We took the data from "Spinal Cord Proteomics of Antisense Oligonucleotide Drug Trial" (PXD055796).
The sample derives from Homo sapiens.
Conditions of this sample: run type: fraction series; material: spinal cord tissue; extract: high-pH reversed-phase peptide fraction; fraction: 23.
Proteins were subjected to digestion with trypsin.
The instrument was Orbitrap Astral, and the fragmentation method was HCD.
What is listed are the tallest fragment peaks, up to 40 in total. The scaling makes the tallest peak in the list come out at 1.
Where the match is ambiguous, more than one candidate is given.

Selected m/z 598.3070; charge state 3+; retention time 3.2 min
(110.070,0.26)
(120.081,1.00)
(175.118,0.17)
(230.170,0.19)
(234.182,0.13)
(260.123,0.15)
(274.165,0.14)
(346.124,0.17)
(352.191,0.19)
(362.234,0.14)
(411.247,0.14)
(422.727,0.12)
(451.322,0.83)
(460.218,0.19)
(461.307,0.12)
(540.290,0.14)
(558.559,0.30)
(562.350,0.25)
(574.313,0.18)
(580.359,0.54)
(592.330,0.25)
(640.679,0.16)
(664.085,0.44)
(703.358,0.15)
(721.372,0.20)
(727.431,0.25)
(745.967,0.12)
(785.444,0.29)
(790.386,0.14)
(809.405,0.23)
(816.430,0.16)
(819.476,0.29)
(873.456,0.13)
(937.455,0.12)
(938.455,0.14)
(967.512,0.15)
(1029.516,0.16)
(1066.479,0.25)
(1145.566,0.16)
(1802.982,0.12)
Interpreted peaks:
120.081: F immonium
346.124: ESE internal
362.234: b1
451.322: y1
562.350: y2-H2O
574.313: b3-H2O
580.359: y2
592.330: b3
703.358: b4-H2O
721.372: b4
727.431: y3
790.386: b5-H2O
937.455: b6
938.455: b6 isotope
967.512: y5-H2O
1066.479: b7
Best hit: [+304.2071]-GETESEEFEK[+304.2071], probability 0.99
Chemical formula: C65[13C]14H123N13[15N]4O29
Theoretical neutral mass: 1791.9024 Da
Bonds covered: 7 of 9
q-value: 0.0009
From protein: Caldesmon (CALD1, Q05682)
Protein positions: 544-553
Neutral mass: 1791.899 Da